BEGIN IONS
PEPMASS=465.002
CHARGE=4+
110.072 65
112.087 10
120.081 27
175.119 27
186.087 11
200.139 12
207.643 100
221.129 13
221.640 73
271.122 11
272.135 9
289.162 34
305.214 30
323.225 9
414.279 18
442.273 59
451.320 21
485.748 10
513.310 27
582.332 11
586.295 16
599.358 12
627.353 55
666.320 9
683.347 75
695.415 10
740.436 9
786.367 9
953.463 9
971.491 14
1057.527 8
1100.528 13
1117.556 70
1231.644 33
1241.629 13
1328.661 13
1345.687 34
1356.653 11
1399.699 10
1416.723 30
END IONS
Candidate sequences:
1. [TMTpro]-HANIFMRPPAENR [99%]
Mods: a TMTpro tag on the N-terminus
Chemical formula: C75[13C]7H130N24[15N]2O21S
Bond coverage: 9 of 12
Organism: Python bivittatus
Neutral mass: 1855.979 Da
Fragment ions:
110.072  immonium H
112.087  immonium R-NH3
120.081  immonium F
175.119  y1
186.087  internal-AN
221.640  b1++
272.135  y2-NH3
289.162  y2
305.214  cleaved tag
414.279  a1
442.273  b1
485.748  y8++
513.310  b2
586.295  y5
599.358  a3
627.353  b3
666.320  y6-NH3
683.347  y6
740.436  b4
953.463  y8-NH3
1100.528  y9-NH3
1117.556  y9

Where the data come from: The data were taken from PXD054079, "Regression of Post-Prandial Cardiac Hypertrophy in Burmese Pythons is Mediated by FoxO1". Organism(s): Python bivittatus. Conditions of this sample: material: heart ventricle tissue; mixed: pooled feeding timepoints (TMT multiplex). Peptides were generated by digestion with trypsin. Note that the instrument was Q Exactive HF-X. Multiply charged fragments may be listed at their singly charged m/z, since the data were charge-deconvoluted.